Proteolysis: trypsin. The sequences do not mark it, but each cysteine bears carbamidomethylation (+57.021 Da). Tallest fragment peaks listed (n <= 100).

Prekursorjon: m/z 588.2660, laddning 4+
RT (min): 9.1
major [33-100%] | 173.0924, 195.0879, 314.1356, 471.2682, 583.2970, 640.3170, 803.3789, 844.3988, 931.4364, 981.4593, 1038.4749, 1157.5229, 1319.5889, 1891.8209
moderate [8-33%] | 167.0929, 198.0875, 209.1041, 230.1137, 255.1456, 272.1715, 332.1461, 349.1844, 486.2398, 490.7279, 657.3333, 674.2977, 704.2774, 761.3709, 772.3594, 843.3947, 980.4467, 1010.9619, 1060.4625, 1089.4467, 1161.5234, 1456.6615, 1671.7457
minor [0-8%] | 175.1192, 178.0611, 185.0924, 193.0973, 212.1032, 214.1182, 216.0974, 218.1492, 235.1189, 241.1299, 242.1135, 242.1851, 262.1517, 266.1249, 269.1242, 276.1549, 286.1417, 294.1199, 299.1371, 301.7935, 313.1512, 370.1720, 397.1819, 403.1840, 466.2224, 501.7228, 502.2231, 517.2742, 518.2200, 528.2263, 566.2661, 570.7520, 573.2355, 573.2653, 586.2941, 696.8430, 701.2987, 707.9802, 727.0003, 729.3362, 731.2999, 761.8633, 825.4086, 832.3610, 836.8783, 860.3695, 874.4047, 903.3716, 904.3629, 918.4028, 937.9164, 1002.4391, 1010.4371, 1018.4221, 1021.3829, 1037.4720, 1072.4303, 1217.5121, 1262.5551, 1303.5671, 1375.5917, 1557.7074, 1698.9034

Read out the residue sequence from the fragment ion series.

For precursor m/z 588.2660 and charge 4+: neutral mass 2349.035 Da.

The y-ion series, read from the C-terminus, with a start of 19.018 (water plus a proton):
y1 175.1192: +156.1014 = R
y2 262.1517: +87.0325 = S
y3 349.1844: +87.0327 = S
y4 486.2398: +137.0554 = H
y5 583.2970: +97.0572 = P
y6 640.3170: +57.0200 = G
y7 803.3789: +163.0619 = Y
y8 874.4047: +71.0258 = A
y9 931.4364: +57.0317 = G
y10 1060.4625: +129.0261 = E
y11 1161.5234: +101.0609 = T
y12 1262.5551: +101.0317 = T
y13 1319.5889: +57.0338 = G
y14 1456.6615: +137.0726 = H
y15 1557.7074: +101.0459 = T
y16 1671.7457: +114.0383 = N
y18 1891.8209: +220.0752 = a gap (could be G + Y, in either order)
End of the y ladder to MH+: 458.22 = a gap, left open

b ladder, starting at 1.007 for a proton, read from the N-terminus:
b2 173.0924: +172.0851 = a gap (could be A + T, in either order)
b3 230.1137: +57.0213 = G

Across the two ladders, b 230.1137 to the complement of y 1891.8209: 229.11 = a gap (could be Q + T, in either order)

So far the sequence reads [172.0851 Da]G[229.11 Da][220.0752 Da]NTHGTTEGAYGPHSSR, with masses in place of the unread parts.

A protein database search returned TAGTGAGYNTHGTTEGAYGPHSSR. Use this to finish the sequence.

172.0851: TA, 172.085 by calculation
229.11: TGA, 229.106 by calculation
220.0752: GY, 220.085 by calculation
Calculated mass 2349.037 Da; observed 2349.035 Da.

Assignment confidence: confident, 99%
Fragment annotation:
175.12,y1+
262.15,y2+
349.18,y3+
486.24,y4+
583.30,y5+
640.32,y6+
803.38,y7+
874.40,y8+
931.44,y9+
466.22,y9++
1060.46,y10+
1161.52,y11+
1262.56,y12+
1319.59,y13+
1456.66,y14+
1557.71,y15+
1671.75,y16+
1891.82,y18+
1010.44,y20++
173.09,b2+
230.11,b3+
566.27,y5-NH3+
937.92,y18-NH3++
212.10,b3-H2O+
313.15,b4-H2O+
370.17,b5-H2O+
701.30,b15-H2O++
198.09,internal GTG-H2O
216.10,internal GTG
314.14,internal TTE-H2O
332.15,internal TTE
397.18,internal THGT